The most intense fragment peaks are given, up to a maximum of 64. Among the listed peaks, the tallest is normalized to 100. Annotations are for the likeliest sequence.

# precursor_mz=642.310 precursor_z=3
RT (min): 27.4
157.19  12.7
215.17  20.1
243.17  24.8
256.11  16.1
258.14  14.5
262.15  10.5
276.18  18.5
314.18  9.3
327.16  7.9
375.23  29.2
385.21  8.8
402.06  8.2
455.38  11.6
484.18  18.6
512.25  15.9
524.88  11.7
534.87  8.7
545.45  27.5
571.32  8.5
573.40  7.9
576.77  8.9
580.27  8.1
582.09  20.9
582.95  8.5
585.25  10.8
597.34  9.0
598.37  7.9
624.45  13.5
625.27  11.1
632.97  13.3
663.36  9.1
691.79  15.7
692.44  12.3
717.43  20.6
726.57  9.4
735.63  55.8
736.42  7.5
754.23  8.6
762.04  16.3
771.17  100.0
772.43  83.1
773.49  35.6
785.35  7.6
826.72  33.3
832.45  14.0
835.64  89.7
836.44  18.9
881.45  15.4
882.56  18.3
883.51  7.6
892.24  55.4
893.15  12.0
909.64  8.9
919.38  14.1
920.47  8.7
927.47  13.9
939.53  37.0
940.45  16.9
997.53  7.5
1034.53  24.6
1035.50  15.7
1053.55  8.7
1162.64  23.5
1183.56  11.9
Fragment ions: y(2) +EK (276.18) | y(3) +V (375.23) | y(5) +GI (545.45) | y(7) +GD (717.43) | y(8) +D (832.45) | y(10) +DS (1034.53) | y(11) +K (1162.64) | y(11)++ (582.09) | y(12)++ +Y (663.36) | y(13)++ +G (691.79) | y(14)++ +S (735.63) | y(15)++ +A (771.17) | y(16)++ +E (835.64) | y(17)++ +L (892.24) | y(18)++ +A (927.47) | b(3) +AAL (256.11) | b(4) +E (385.21) | y(14)-H2O++ (726.57) | y(15)-H2O++ (762.04) | b(13)-H2O++ (624.45) | y(10) iso1 (1035.50)
Best hit: AALEASGYKDSDGDGIVEK, high, 99%
PTMs: none; Theoretical neutral mass: 1923.9062 Da; Intensity explained: 48%; Bond coverage: 14 of 18; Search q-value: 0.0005; Order not shown by the fragments: D10-S11, G13-D14, G15-I16, E18-K19

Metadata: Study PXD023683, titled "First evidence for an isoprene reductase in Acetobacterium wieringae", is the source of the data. Conditions of this sample: organism: enrichment culture (Acetobacterium wieringae and Comamonas sp.); material: cells; medium: H2/bicarbonate minimal medium; treatment: isoprene; time: 10 days. Digestion enzyme: trypsin. Data were collected with HCD fragmentation on Orbitrap Fusion Lumos. The fragment scans are low resolution (about ±0.5 m/z).